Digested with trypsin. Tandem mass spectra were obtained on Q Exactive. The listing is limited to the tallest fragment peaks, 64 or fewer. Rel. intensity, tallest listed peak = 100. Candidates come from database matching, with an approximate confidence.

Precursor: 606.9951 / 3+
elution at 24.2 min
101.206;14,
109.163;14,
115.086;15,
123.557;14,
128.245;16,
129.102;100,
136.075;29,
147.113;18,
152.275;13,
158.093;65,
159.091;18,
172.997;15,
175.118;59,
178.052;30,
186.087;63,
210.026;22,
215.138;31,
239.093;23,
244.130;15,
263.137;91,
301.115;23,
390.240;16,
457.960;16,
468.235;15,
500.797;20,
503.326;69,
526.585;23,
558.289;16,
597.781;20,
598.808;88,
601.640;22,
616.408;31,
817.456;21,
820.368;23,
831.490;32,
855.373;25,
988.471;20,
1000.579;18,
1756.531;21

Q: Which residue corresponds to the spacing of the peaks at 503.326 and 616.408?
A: Here the gap is 113.082, a match for leucine or isoleucine (L/I) with its residue mass of 113.084.

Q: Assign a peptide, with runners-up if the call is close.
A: NADVKYEPANTLLSKR
Confidence: very high, 99%
Also possible: none close

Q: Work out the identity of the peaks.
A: 136.08 (imm(Y)); 158.09 (a2); 175.12 (y1); 186.09 (b2); 301.12 (b3); 390.24 (y3); 503.33 (y4); 616.41 (y5); 817.46 (y14++); 820.37 (b7); 831.49 (y7); 988.47 (b9)

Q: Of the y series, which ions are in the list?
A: y1, y3, y4, y5, y7 and y14.